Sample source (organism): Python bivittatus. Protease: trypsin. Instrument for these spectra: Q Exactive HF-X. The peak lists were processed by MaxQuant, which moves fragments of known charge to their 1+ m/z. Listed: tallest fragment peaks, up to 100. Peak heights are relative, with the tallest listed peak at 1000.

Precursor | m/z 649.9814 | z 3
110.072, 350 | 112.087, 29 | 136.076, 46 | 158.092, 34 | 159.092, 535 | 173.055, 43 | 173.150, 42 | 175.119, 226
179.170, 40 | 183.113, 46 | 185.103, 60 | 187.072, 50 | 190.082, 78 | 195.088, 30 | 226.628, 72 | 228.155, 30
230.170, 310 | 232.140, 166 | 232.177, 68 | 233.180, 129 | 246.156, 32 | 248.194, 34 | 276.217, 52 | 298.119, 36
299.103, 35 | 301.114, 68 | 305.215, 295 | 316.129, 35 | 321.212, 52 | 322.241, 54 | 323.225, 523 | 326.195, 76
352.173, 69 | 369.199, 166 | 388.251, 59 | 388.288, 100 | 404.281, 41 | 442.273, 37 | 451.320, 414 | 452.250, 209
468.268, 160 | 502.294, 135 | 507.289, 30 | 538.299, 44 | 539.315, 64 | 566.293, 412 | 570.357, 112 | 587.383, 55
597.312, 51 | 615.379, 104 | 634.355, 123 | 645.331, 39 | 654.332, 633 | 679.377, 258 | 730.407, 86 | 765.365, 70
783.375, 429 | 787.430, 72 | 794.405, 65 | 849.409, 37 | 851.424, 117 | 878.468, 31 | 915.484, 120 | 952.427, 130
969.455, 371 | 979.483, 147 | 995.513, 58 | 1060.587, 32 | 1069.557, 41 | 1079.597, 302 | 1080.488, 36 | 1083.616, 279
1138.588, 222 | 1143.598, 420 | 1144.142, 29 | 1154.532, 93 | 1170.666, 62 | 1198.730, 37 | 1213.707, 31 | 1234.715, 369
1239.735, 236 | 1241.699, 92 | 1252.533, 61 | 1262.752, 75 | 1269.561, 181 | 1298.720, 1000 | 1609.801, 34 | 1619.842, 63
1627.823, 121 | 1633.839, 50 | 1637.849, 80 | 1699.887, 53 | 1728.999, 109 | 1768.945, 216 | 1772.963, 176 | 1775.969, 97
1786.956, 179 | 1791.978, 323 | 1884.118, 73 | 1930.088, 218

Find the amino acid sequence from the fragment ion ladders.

The 3+ precursor at m/z 649.9814 corresponds to a neutral mass of 1946.922 Da.

Stepping through the y ions from the C-terminus, beginning from water plus a proton (19.018):
y1 175.119: +156.101 = R
y2 232.140: +57.021 = G
y3 369.199: +137.059 = H
y4 468.268: +99.069 = V
y5 597.312: +129.044 = E
y6 654.332: +57.020 = G
y7 783.375: +129.043 = E
y8 969.455: +186.080 = W
y10 1154.532: +185.077 = possibly A + N, or G + Q
y11 1269.561: +115.029 = a gap consistent with D
How far from the last y ion to MH+? 678.37 = a stretch that the mass alone does not identify

b ladder, starting at 1.007 for a proton, read from the N-terminus:
b1 452.250: +451.243 = M(+15.99) with the terminal +304.21
b2 566.293: +114.043 = N
b3 679.377: +113.084 = L/I
b4 794.405: +115.028 = a gap consistent with D
b5 851.424: +57.019 = G
b6 979.483: +128.059 = Q

From these steps alone: [TMTpro]-M[Oxidation]NL{115.028}GQWEGEVHGR. I and L are not distinguished.

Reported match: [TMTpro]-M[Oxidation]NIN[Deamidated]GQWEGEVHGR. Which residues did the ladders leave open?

Gap 115.028 -> N[Deamidated] (115.027)
The whole peptide comes to 1946.923 Da, against 1946.922 measured.

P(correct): 99%
Fragment ions:
  110.072 H immonium
  112.087 R-NH3 immonium
  158.092 y1-NH3
  159.092 W immonium
  175.119 y1
  185.103 y3++
  232.140 y2
  301.114 internal-N[Deamidated]GQ
  305.215 whole tag
  352.173 y3-NH3
  369.199 y3
  452.250 b1
  468.268 y4
  502.294 b2-CH4SO
  538.299 a2
  566.293 b2
  597.312 y5
  615.379 b3-CH4SO
  654.332 y6
  679.377 b3
  730.407 b4-CH4SO
  765.365 y7-H2O
  783.375 y7
  787.430 b5-CH4SO
  794.405 b4
  851.424 b5
  915.484 b6-CH4SO
  952.427 y8-NH3
  969.455 y8
  979.483 b6
  1080.488 y9-NH3
  1154.532 y10
  1252.533 y11-NH3
  1269.561 y11